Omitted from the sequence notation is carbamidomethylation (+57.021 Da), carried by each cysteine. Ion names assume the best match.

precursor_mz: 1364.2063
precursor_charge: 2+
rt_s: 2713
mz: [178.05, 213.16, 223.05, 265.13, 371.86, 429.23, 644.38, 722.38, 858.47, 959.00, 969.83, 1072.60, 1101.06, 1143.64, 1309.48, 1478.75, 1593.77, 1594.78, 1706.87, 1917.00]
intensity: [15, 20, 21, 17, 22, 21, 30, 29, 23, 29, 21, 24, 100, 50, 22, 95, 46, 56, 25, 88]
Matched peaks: 644.38 -> y5, 858.47 -> y7, 1072.60 -> y9, 1143.64 -> y10, 1478.75 -> y13, 1593.77 -> y14, 1706.87 -> y15, 1917.00 -> y17, 959.00 -> y17(2+), 213.16 -> b2, 722.38 -> b7-H2O, 429.23 -> internal LVSE, 1594.78 -> y14 iso1
Sequence: VLVSEPDAPLLDGYDATLVDNELIR (0.90)
Elemental formula: C121H195N29O42
Theoretical neutral mass: 2726.4014 Da
Share of listed intensity explained: 71%
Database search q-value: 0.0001
Protein match: Putative metallo-hydrolase (FEAC_01170, A0A0D8FY33)
Species: Ferrimicrobium acidiphilum
Observed mass: 2726.398 Da

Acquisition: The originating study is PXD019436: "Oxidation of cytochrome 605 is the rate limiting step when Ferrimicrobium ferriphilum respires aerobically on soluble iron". Source organism: Ferrimicrobium acidiphilum DSM 19497. The sample: strain: DSM 19497; material: cells. The protein sample was treated with trypsin for digestion. Peptides were fragmented with HCD and the spectra were recorded on Orbitrap Fusion.